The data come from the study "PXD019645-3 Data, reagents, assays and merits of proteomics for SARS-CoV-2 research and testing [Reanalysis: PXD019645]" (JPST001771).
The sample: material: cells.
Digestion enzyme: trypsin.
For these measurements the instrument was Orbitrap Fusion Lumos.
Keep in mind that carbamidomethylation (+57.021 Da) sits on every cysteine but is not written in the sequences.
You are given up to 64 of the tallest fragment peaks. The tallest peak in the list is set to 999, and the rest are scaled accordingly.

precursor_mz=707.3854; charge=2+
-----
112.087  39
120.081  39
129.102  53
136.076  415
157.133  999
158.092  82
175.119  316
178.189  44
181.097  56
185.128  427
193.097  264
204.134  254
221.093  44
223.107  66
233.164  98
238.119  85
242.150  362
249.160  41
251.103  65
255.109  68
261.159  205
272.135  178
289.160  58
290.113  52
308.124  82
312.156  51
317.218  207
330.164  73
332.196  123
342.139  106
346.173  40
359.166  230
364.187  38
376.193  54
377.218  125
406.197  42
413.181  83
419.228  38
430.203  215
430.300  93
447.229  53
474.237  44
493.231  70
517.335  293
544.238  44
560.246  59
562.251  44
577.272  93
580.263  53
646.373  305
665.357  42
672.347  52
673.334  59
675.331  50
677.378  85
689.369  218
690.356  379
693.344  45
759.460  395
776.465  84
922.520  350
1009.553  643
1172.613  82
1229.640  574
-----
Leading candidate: ALGYSYLESLLGK
Certainty: 99%
Also possible: none close
Elemental formula: C66H104N14O20; Calculated mass: 1412.7551 Da; Mass error: +0.8 ppm; Intensity explained: 64%; Measured neutral mass: 1412.756 Da; Residues whose order the peaks leave open: A1-L2, G12-K13
Peak assignments: 204.13 is y2; 317.22 is y3; 430.30 is y4; 517.34 is y5; 646.37 is y6; 759.46 is y7; 922.52 is y8; 1009.55 is y9; 1172.61 is y10; 1229.64 is y11; 185.13 is b2; 242.15 is b3; 129.10 is y1-18; 474.24 is b5-18; 157.13 is a2; 193.10 is GY-28 internal; 221.09 is GY internal; 223.11 is YS-28 internal; 251.10 is YS internal; 290.11 is GYS-18 internal; 308.12 is GYS internal; 312.16 is LES-18 internal; 330.16 is LES internal; 346.17 is SYL-18 internal; 364.19 is SYL internal; 406.20 is YLE internal; 493.23 is SYLE internal; 136.08 is Y immonium